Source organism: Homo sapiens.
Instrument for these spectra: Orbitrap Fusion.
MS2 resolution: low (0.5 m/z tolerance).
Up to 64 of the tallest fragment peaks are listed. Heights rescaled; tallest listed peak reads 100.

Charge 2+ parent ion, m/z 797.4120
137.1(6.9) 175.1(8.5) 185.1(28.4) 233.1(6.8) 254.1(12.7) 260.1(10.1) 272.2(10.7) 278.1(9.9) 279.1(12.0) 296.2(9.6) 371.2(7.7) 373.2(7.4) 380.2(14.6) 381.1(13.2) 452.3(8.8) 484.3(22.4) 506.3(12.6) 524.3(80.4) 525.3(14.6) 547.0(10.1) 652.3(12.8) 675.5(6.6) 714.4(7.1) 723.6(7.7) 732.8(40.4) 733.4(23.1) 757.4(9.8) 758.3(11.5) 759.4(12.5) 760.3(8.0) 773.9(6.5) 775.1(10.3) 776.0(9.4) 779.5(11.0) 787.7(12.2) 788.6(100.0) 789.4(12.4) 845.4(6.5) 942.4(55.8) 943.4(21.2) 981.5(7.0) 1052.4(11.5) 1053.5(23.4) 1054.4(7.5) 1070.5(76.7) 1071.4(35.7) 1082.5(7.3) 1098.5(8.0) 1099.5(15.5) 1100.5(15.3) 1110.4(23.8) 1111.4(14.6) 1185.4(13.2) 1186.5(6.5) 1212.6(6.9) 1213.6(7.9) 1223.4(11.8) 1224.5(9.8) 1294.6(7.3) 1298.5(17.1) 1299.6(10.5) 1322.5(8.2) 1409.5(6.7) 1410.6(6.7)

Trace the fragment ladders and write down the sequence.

Precursor m/z 797.4120, charge 2+, neutral mass 1592.809 Da.

y series, read from the C-terminus, beginning at water plus a proton (19.018):
y ion 185.1: +166.1 = a gap, not read here
y ion 272.2: +87.1 = S
y ion 371.2: +99.0 = V
y ion 484.3: +113.1 = L/I
y ion 714.4: +230.1 = a gap (could be D + D, or E + T, or M + V, in either order)
y ion 845.4: +131.0 = M
y ion 942.4: +97.0 = P
y ion 1070.5: +128.1 = K/Q
y ion 1185.4: +114.9 = D
y ion 1298.5: +113.1 = L/I
Going from the last y ion to the whole peptide (MH+): 295.3 = a gap, not read here

b ions read from the N-terminal end; the starting point is a proton (1.007):
b ion 296.2: +295.2 = a gap, not read here
b ion 524.3: +228.1 = a gap (could be D + L/I, or E + V, or M + P, or N + N, in either order)
b ion 652.3: +128.0 = K/Q
b ion 981.5: +329.2 = a gap, not read here
b ion 1110.4: +128.9 = E
b ion 1223.4: +113.0 = L/I
b ion 1322.5: +99.1 = V
b ion 1409.5: +87.0 = S
From the final b ion to the full peptide (MH+, water subtracted): 166.3 = a gap, not read here

Between the cleavages of b 981.5 and y 714.4, by the precursor mass: 101.1 = T

Combined: [295.2]LD(K/Q)PMTELVS[166.1]. These steps give only the mass of each gap. Read L as L or I.

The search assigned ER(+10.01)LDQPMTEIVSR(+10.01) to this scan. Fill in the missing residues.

295.2 = ER(+10.01) (calculated 295.152)
166.1 = R(+10.01) (calculated 166.109)
Peptide mass: 1592.810 Da (calculated).

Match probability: 99%
Ions assigned: 185.1 [y1], 272.2 [y2], 371.2 [y3], 484.3 [y4], 714.4 [y6], 845.4 [y7], 942.4 [y8], 1070.5 [y9], 1185.4 [y10], 1298.5 [y11], 732.8 [y12^2+], 296.2 [b2], 524.3 [b4], 652.3 [b5], 981.5 [b8], 1110.4 [b9], 1223.4 [b10], 1322.5 [b11], 1409.5 [b12], 254.1 [y2-H2O], 1052.4 [y9-H2O], 1053.5 [y9-NH3], 278.1 [b2-H2O], 279.1 [b2-NH3], 506.3 [b4-H2O], 1082.5 [a9], 1294.6 [a11], 788.6 [p-H2O^2+], 525.3 [b4 13C], 943.4 [y8 13C], 1054.4 [y9-NH3 13C], 1071.4 [y9 13C], 1111.4 [b9 13C], 1186.5 [y10 13C], 1224.5 [b10 13C], 1299.6 [y11 13C], 1410.6 [b12 13C]